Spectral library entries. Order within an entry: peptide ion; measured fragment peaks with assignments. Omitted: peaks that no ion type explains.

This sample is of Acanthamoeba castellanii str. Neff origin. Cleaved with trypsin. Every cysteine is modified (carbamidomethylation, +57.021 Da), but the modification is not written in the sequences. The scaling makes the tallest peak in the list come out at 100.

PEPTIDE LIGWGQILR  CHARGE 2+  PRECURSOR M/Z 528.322
peak 159.091 / 4 (imm W)
peak 175.119 / 11 (y1+)
peak 186.087 / 2 (internal GQ)
peak 199.180 / 41 (a2+)
peak 216.113 / 3 (internal GW-CO)
peak 227.177 / 7 (b2+)
peak 244.109 / 5 (internal GW)
peak 271.176 / 2 (y2-NH3+)
peak 586.367 / 21 (y5+)
peak 772.441 / 6 (y6+)
peak 829.467 / 100 (y7+)
Confidence: good, 95%

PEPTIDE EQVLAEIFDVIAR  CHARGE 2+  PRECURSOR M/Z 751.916
peak 102.055 / 7 (a1+)
peak 120.081 / 6 (imm F)
peak 175.119 / 5 (y1+)
peak 240.097 / 35 (b2-H2O+)
peak 246.157 / 4 (y2+)
peak 258.108 / 41 (b2+)
peak 339.167 / 49 (b3-H2O+)
peak 357.177 / 20 (b3+)
peak 452.250 / 14 (b4-H2O+)
peak 458.309 / 16 (y4+)
peak 573.335 / 5 (y5+)
peak 720.409 / 44 (y6+)
peak 833.488 / 34 (y7+)
peak 962.532 / 59 (y8+)
peak 1033.569 / 95 (y9+)
peak 1146.655 / 100 (y10+)
Confidence: firm, 99%

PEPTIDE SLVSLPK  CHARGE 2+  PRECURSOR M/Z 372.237
peak 130.086 / 1 (y1-NH3+)
peak 147.113 / 5 (y1+)
peak 173.129 / 100 (a2+)
peak 187.108 / 1 (internal VS)
peak 201.124 / 24 (b2+)
peak 226.155 / 9 (y2-H2O+)
peak 244.166 / 72 (y2+)
peak 282.181 / 4 (b3-H2O+)
peak 300.192 / 2 (b3+)
peak 357.250 / 8 (y3+)
peak 444.282 / 21 (y4+)
peak 525.340 / 3 (y5-H2O+)
peak 543.351 / 59 (y5+)
peak 656.433 / 3 (y6+)
Confidence: firm, 99%

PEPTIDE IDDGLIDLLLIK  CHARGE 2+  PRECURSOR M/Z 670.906
peak 129.102 / 7 (y1-H2O+)
peak 130.086 / 5 (y1-NH3+)
peak 147.112 / 25 (y1+)
peak 201.123 / 32 (a2+)
peak 227.175 / 6 (internal LI)
peak 229.118 / 45 (b2+)
peak 260.197 / 13 (y2+)
peak 286.139 / 15 (internal DGL)
peak 288.082 / 20 (internal DDG)
peak 340.260 / 4 (internal LLL)
peak 342.201 / 35 (internal LID)
peak 344.144 / 13 (b3+)
peak 373.172 / 18 (a4+)
peak 373.279 / 29 (y3+)
peak 383.155 / 16 (b4-H2O+)
peak 399.223 / 5 (internal DGLI)
peak 401.166 / 28 (b4+)
peak 455.284 / 36 (internal LIDL)
peak 486.256 / 21 (a5+)
peak 486.362 / 8 (y4+)
peak 496.237 / 5 (b5-H2O+)
peak 514.250 / 20 (b5+)
peak 599.448 / 22 (y5+)
peak 627.334 / 5 (b6+)
peak 714.474 / 53 (y6+)
peak 742.357 / 6 (b7+)
peak 827.557 / 100 (y7+)
peak 855.437 / 15 (b8+)
peak 940.642 / 7 (y8+)
peak 968.527 / 8 (b9+)
peak 997.659 / 30 (y9+)
peak 1112.695 / 53 (y10+)
peak 1227.723 / 60 (y11+)
Confidence: firm, 99%

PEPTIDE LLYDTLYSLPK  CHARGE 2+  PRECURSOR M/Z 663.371
peak 129.103 / 23 (y1-H2O+)
peak 136.076 / 61 (imm Y)
peak 147.114 / 9 (y1+)
peak 199.181 / 100 (a2+)
peak 227.176 / 43 (b2+)
peak 244.166 / 45 (y2+)
peak 357.252 / 6 (y3+)
peak 380.149 / 7 (internal YDT)
peak 444.283 / 15 (y4+)
peak 607.351 / 20 (y5+)
peak 720.431 / 11 (y6+)
peak 821.482 / 31 (y7+)
peak 936.506 / 28 (y8+)
peak 1099.570 / 99 (y9+)
peak 1212.656 / 16 (y10+)
Confidence: firm, 99%

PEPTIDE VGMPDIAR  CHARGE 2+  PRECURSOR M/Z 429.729
peak 104.053 / 39 (imm M)
peak 129.102 / 3 (a2+)
peak 157.097 / 6 (b2+)
peak 175.119 / 6 (y1+)
peak 213.087 / 3 (internal PD)
peak 246.156 / 2 (y2+)
peak 326.171 / 2 (internal PDI)
peak 359.240 / 19 (y3+)
peak 397.208 / 1 (internal PDIA)
peak 474.267 / 11 (y4+)
peak 554.294 / 4 (y5-NH3+)
peak 571.320 / 100 (y5+)
peak 702.360 / 9 (y6+)
peak 759.381 / 35 (y7+)
Confidence: firm, 99%